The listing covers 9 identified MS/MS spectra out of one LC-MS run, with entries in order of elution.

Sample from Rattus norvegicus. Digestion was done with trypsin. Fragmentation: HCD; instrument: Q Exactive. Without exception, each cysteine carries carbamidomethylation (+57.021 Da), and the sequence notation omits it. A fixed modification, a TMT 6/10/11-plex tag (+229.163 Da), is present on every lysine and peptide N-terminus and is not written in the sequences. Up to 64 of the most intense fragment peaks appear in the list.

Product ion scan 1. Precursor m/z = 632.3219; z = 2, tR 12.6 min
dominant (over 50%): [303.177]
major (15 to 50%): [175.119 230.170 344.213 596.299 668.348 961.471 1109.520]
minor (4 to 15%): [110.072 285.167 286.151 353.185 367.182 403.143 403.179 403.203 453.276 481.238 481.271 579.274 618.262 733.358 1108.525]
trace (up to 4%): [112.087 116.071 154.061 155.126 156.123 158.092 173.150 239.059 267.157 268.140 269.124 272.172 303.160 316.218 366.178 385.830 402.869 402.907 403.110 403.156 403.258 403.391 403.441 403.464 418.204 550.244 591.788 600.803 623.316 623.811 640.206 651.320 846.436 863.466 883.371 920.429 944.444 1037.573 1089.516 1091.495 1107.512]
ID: NHDHLDQR 99%
Monoisotopic mass: 1262.6319 Da
Assignments:
| m/z | ion |
|---|---|
| 110.072 | imm(H) |
| 112.087 | imm(R-NH3) |
| 158.092 | y(1)-NH3 |
| 175.119 | y(1) |
| 230.170 | whole tag |
| 285.167 | y(2)-H2O |
| 286.151 | y(2)-NH3 |
| 303.177 | y(2) |
| 316.218 | a(1) |
| 344.213 | b(1) |
| 366.178 | int(DHL) |
| 367.182 | b(4)²⁺ |
| 418.204 | y(3) |
| 453.276 | a(2) |
| 481.238 | b(6)²⁺ |
| 481.271 | b(2) |
| 579.274 | b(3)-NH3 |
| 596.299 | b(3) |
| 623.316 | parent-H2O²⁺ |
| 623.811 | parent-NH3²⁺ |
| 651.320 | y(5)-NH3 |
| 668.348 | y(5) |
| 733.358 | b(4) |
| 846.436 | b(5) |
| 920.429 | y(7) |
| 944.444 | b(6)-NH3 |
| 961.471 | b(6) |

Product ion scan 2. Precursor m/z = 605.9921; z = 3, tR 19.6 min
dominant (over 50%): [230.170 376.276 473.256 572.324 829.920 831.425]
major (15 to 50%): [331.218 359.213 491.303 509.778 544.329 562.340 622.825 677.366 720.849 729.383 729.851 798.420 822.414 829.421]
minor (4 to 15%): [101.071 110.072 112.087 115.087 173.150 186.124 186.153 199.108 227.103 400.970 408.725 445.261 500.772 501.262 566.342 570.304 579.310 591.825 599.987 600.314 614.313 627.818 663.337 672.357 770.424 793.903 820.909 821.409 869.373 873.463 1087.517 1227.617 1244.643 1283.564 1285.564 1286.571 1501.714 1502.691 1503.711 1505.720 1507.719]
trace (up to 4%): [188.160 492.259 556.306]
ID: ENVPEQGRDADK 99%
Monoisotopic mass: 1814.9528 Da
Assignments:
| m/z | ion |
|---|---|
| 101.071 | imm(Q) |
| 112.087 | imm(R-NH3) |
| 199.108 | int(PE-CO) |
| 227.103 | int(PE) |
| 230.170 | whole tag |
| 331.218 | a(1) |
| 359.213 | b(1) |
| 376.276 | y(1) |
| 408.725 | y(5)-NH3²⁺ |
| 445.261 | a(2) |
| 473.256 | b(2) |
| 491.303 | y(2) |
| 500.772 | y(7)-H2O²⁺ |
| 501.262 | y(7)-NH3²⁺ |
| 509.778 | y(7)²⁺ |
| 544.329 | a(3) |
| 562.340 | y(3) |
| 570.304 | b(8)²⁺ |
| 572.324 | b(3) |
| 599.987 | parent-H2O³⁺ |
| 600.314 | parent-NH3³⁺ |
| 614.313 | y(9)-NH3²⁺ |
| 622.825 | y(9)²⁺ |
| 627.818 | b(9)²⁺ |
| 663.337 | b(10)²⁺ |
| 672.357 | y(10)²⁺ |
| 677.366 | y(4) |
| 720.849 | b(11)²⁺ |
| 729.383 | y(11)²⁺ |
| 770.424 | a(5) |
| 798.420 | b(5) |
| 873.463 | y(6)-NH3 |
| 1227.617 | y(9)-NH3 |
| 1244.643 | y(9) |

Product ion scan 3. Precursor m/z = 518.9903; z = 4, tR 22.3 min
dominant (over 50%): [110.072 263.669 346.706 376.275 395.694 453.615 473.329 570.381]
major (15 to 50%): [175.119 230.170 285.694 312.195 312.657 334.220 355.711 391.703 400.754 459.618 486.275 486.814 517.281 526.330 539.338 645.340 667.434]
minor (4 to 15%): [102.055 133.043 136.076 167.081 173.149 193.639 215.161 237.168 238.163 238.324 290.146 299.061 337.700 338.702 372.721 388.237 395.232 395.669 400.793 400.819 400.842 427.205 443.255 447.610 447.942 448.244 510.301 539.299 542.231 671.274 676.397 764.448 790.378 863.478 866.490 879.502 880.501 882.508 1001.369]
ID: SAEQHLISM[+15.9949]CEDHDR 99%
Monoisotopic mass: 2071.9254 Da
Assignments:
| m/z | ion |
|---|---|
| 102.055 | imm(E) |
| 110.072 | imm(H) |
| 133.043 | imm(C(cam)) |
| 175.119 | y(1) |
| 230.170 | whole tag |
| 290.146 | y(2) |
| 388.237 | b(2) |
| 391.703 | b(5)²⁺ |
| 427.205 | y(3) |
| 448.244 | b(6)²⁺ |
| 517.281 | b(3) |
| 539.299 | b(8)-H2O²⁺ |
| 542.231 | y(4) |
| 645.340 | b(4) |
| 671.274 | y(5) |
| 1001.369 | y(8)-CH4SO |

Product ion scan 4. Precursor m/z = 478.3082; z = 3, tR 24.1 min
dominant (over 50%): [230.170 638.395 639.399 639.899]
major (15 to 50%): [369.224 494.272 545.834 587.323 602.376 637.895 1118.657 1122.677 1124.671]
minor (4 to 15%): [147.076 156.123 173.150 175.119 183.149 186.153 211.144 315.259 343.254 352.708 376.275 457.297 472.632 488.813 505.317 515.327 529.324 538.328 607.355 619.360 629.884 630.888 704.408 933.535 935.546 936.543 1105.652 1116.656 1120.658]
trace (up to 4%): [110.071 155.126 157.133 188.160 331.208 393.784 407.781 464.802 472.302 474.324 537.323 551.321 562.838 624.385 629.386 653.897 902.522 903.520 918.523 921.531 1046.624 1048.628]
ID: LNKGGEK 90%
Monoisotopic mass: 1431.9018 Da
Assignments:
| m/z | ion |
|---|---|
| 230.170 | whole tag |
| 315.259 | a(1) |
| 343.254 | b(1) |
| 376.275 | y(1) |
| 407.781 | b(3)²⁺ |
| 457.297 | b(2) |
| 464.802 | b(5)²⁺ |
| 472.302 | parent-H2O³⁺ |
| 472.632 | parent-NH3³⁺ |
| 488.813 | y(5)²⁺ |
| 505.317 | y(2) |
| 529.324 | b(6)²⁺ |
| 537.323 | y(6)-NH3²⁺ |
| 545.834 | y(6)²⁺ |
| 619.360 | y(4) |

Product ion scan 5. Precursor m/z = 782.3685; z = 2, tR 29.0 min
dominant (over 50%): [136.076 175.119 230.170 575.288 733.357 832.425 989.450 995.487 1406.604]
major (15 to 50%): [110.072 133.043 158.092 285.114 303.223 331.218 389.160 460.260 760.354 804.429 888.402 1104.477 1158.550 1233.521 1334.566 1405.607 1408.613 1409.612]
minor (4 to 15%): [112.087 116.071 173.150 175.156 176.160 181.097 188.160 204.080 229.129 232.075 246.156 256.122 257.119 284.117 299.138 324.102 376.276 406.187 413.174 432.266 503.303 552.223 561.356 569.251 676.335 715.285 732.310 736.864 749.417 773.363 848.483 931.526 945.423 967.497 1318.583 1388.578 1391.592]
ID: TEDTGVYYCAR 99%
Monoisotopic mass: 1562.7238 Da
Assignments:
| m/z | ion |
|---|---|
| 112.087 | imm(R-NH3) |
| 133.043 | imm(C(cam)) |
| 136.076 | imm(Y) |
| 158.092 | y(1)-NH3 |
| 175.119 | y(1) |
| 204.080 | int(CA-CO) |
| 229.129 | y(2)-NH3 |
| 230.170 | whole tag |
| 232.075 | int(CA) |
| 246.156 | y(2) |
| 303.223 | a(1) |
| 324.102 | int(YC) |
| 331.218 | b(1) |
| 389.160 | y(3)-NH3 |
| 406.187 | y(3) |
| 432.266 | a(2) |
| 460.260 | b(2) |
| 552.223 | y(4)-NH3 |
| 569.251 | y(4) |
| 575.288 | b(3) |
| 676.335 | b(4) |
| 715.285 | y(5)-NH3 |
| 732.310 | y(5) |
| 733.357 | b(5) |
| 773.363 | parent-H2O²⁺ |
| 804.429 | a(6) |
| 832.425 | b(6) |
| 888.402 | y(7) |
| 967.497 | a(7) |
| 989.450 | y(8) |
| 995.487 | b(7) |
| 1104.477 | y(9) |
| 1158.550 | b(8) |
| 1233.521 | y(10) |
| 1318.583 | b(9) |

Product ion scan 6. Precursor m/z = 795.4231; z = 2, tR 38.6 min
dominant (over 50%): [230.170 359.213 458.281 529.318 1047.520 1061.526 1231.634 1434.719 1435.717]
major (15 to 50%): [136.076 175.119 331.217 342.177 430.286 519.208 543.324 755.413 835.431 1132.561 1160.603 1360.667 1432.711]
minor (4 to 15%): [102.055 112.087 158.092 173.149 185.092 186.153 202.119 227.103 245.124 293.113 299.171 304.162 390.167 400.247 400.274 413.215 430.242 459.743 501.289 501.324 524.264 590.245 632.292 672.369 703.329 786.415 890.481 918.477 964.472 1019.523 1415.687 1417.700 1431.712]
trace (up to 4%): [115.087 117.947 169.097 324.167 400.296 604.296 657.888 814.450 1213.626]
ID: EVAPEYELAPSR 99%
Monoisotopic mass: 1588.8300 Da
Assignments:
| m/z | ion |
|---|---|
| 102.055 | imm(E) |
| 112.087 | imm(R-NH3) |
| 136.076 | imm(Y) |
| 158.092 | y(1)-NH3 |
| 169.097 | int(AP) |
| 175.119 | y(1) |
| 185.092 | int(PS) |
| 227.103 | int(PE) |
| 230.170 | whole tag |
| 245.124 | y(2)-NH3 |
| 293.113 | int(EY) |
| 331.217 | a(1) |
| 342.177 | y(3)-NH3 |
| 359.213 | b(1) |
| 390.167 | int(PEY) |
| 413.215 | y(4)-NH3 |
| 430.242 | y(4) |
| 430.286 | a(2) |
| 458.281 | b(2) |
| 501.324 | a(3) |
| 519.208 | int(PEYE) |
| 529.318 | b(3) |
| 543.324 | y(5) |
| 632.292 | int(PEYEL) |
| 672.369 | y(6) |
| 703.329 | int(PEYELA) |
| 755.413 | b(5) |
| 786.415 | parent-H2O²⁺ |
| 835.431 | y(7) |
| 890.481 | a(6) |
| 918.477 | b(6) |
| 964.472 | y(8) |
| 1019.523 | a(7) |
| 1047.520 | b(7) |
| 1061.526 | y(9) |
| 1132.561 | y(10) |
| 1160.603 | b(8) |
| 1213.626 | b(9)-H2O |
| 1231.634 | b(9) |

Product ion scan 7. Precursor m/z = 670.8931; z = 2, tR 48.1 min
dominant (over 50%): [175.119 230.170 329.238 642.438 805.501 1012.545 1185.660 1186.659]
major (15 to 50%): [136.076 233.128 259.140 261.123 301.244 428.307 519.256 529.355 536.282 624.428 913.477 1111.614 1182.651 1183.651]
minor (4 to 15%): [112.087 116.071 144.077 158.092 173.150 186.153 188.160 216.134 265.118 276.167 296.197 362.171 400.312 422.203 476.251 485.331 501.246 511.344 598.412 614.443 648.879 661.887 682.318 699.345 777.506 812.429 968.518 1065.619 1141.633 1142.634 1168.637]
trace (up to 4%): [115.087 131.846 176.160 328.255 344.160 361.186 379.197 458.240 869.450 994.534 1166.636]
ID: VVTLYPYTR 99%
Monoisotopic mass: 1339.7703 Da
Assignments:
| m/z | ion |
|---|---|
| 112.087 | imm(R-NH3) |
| 136.076 | imm(Y) |
| 158.092 | y(1)-NH3 |
| 175.119 | y(1) |
| 230.170 | whole tag |
| 233.128 | int(YP-CO) |
| 259.140 | y(2)-NH3 |
| 261.123 | int(YP) |
| 265.118 | int(YT) |
| 276.167 | y(2) |
| 301.244 | a(1) |
| 329.238 | b(1) |
| 344.160 | int(PYT-H2O) |
| 362.171 | int(PYT) |
| 400.312 | a(2) |
| 422.203 | y(3)-NH3 |
| 428.307 | b(2) |
| 511.344 | b(3)-H2O |
| 519.256 | y(4)-NH3 |
| 529.355 | b(3) |
| 536.282 | y(4) |
| 614.443 | a(4) |
| 624.428 | b(4)-H2O |
| 642.438 | b(4) |
| 661.887 | parent-H2O²⁺ |
| 682.318 | y(5)-NH3 |
| 699.345 | y(5) |
| 777.506 | a(5) |
| 805.501 | b(5) |
| 812.429 | y(6) |
| 913.477 | y(7) |
| 994.534 | y(8)-H2O |
| 1012.545 | y(8) |
| 1065.619 | b(7) |

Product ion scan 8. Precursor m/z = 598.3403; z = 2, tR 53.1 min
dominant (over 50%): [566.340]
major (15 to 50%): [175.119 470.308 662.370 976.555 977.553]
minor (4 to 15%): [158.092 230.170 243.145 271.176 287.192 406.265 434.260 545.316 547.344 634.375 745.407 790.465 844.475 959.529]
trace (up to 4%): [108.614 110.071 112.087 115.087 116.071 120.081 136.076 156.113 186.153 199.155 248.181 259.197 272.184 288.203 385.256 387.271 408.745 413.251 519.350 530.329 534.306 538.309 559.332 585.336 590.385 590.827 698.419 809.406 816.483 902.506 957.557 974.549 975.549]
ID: GFLDM[+15.9949]VIR 99%
Monoisotopic mass: 1194.6634 Da
Assignments:
| m/z | ion |
|---|---|
| 112.087 | imm(R-NH3) |
| 120.081 | imm(F) |
| 158.092 | y(1)-NH3 |
| 175.119 | y(1) |
| 230.170 | whole tag |
| 259.197 | a(1) |
| 271.176 | y(2)-NH3 |
| 287.192 | b(1) |
| 288.203 | y(2) |
| 387.271 | y(3) |
| 406.265 | a(2) |
| 434.260 | b(2) |
| 470.308 | y(4)-CH4SO |
| 519.350 | a(3) |
| 534.306 | y(4) |
| 547.344 | b(3) |
| 566.340 | parent-CH4SO²⁺ |
| 585.336 | y(5)-CH4SO |
| 634.375 | a(4) |
| 662.370 | b(4) |
| 698.419 | y(6)-CH4SO |
| 745.407 | b(5)-CH4SO |
| 809.406 | b(5) |
| 844.475 | b(6)-CH4SO |
| 957.557 | b(7)-CH4SO |

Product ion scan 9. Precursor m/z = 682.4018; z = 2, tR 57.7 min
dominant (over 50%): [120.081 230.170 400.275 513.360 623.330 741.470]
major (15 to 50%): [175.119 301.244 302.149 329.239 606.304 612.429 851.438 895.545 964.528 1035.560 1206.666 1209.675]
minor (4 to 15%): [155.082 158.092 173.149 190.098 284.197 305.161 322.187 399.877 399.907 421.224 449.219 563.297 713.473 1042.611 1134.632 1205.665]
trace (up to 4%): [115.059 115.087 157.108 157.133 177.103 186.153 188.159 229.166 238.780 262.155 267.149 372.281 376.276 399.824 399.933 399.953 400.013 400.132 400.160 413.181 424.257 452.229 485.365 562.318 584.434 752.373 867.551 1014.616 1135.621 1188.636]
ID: VAIVEPGFFR 99%
Monoisotopic mass: 1362.7863 Da
Assignments:
| m/z | ion |
|---|---|
| 120.081 | imm(F) |
| 155.082 | int(PG) |
| 157.108 | y(1)-H2O |
| 158.092 | y(1)-NH3 |
| 175.119 | y(1) |
| 230.170 | whole tag |
| 284.197 | int(AIV) |
| 301.244 | a(1) |
| 302.149 | int(PGF) |
| 305.161 | y(2)-NH3 |
| 322.187 | y(2) |
| 329.239 | b(1) |
| 372.281 | a(2) |
| 400.275 | b(2) |
| 449.219 | int(PGFF) |
| 452.229 | y(3)-NH3 |
| 485.365 | a(3) |
| 513.360 | b(3) |
| 584.434 | a(4) |
| 606.304 | y(5)-NH3 |
| 612.429 | b(4) |
| 623.330 | y(5) |
| 713.473 | a(5) |
| 741.470 | b(5) |
| 752.373 | y(6) |
| 851.438 | y(7) |
| 867.551 | a(7) |
| 895.545 | b(7) |
| 964.528 | y(8) |
| 1014.616 | a(8) |
| 1035.560 | y(9) |
| 1042.611 | b(8) |